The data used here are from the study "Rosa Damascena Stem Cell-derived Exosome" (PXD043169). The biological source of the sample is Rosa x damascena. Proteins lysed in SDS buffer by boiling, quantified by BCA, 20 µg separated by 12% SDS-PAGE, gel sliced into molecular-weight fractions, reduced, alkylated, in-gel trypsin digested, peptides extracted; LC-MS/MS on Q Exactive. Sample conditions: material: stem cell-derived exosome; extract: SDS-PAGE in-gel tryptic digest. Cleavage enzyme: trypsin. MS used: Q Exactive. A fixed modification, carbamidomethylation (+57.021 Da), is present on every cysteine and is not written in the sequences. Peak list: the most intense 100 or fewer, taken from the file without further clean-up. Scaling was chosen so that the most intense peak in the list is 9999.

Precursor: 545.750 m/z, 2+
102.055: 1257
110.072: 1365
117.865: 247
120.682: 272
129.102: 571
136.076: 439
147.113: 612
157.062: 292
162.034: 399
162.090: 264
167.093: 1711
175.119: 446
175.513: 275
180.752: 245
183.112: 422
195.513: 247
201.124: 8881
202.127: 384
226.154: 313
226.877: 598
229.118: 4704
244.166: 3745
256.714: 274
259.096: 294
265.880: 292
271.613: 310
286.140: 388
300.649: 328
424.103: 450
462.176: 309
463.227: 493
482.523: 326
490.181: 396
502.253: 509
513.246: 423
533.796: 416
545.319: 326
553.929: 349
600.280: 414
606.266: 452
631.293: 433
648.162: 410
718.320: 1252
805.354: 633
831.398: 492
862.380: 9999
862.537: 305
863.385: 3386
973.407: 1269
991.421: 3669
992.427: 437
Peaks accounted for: immonium E (102.06), y1-18 (129.10), y1 (147.11), a2 (201.12), a2 iso1 (202.13), y2-18 (226.15), b2 (229.12), y2 (244.17), b3 (286.14), y4 (502.25), y5 (631.29), y6 (718.32), y7 (805.35), y8 (862.38), y8 iso1 (863.39), y9-18 (973.41), y9 (991.42), y9 iso1 (992.43)
Top hit: VEGSSEEEPK, probability 0.99
PTMs: none; Molecular formula: C44H71N11O21; Intensity explained: 75%; Source protein: Alpha-mannosidase (RchiOBHm_Chr7g0188771, A0A2P6P4J9)